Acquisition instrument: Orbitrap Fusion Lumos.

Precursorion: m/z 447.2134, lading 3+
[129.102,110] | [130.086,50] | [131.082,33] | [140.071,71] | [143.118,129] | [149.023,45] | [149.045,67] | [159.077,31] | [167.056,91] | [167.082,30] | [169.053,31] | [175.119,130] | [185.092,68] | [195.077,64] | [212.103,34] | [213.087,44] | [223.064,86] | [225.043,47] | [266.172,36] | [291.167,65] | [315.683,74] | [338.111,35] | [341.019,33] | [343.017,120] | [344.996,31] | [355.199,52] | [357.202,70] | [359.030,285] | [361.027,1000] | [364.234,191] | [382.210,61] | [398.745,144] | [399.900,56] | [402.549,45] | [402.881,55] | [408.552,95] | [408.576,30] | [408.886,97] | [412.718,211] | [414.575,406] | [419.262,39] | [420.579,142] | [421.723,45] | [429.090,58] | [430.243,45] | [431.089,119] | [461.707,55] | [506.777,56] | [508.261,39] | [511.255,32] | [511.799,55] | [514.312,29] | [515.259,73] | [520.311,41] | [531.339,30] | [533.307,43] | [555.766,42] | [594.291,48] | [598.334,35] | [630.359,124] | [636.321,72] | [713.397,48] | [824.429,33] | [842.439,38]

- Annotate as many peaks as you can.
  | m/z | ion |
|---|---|
| 291.167 | y3+ +SGK |
| 419.262 | y4+ +K |
| 533.307 | y5+ +N |
| 630.359 | y6+ +P |
| 315.683 | y6++ |
| 555.766 | y10++ |
| 129.102 | y1-H2O+ |
| 130.086 | y1-NH3+ |
| 713.397 | y7-H3PO4+ |
| 357.202 | y7-H3PO4++ |
| 842.439 | y8-H3PO4+ |
| 421.723 | y8-H3PO4++ |
| 461.707 | y8-H2O++ |
| 506.777 | y10-H3PO4++ |
| 212.103 | b2-H2O+ |
| 213.087 | b2-NH3+ |
| 382.210 | b4-H2O+ |
| 511.255 | b5-H2O+ |

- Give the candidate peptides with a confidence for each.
  1) QTGIET[+79.9663]PNKSGK, confident, 99%

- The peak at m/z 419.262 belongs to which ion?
  At m/z 419.262: y4+, corresponding to the last 4 residues (KSGK), charge 1+.

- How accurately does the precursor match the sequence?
  With a calculated m/z of 447.2133, the error comes to +0.2 ppm.

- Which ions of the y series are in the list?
  y3, y4, y5, y6 and y10.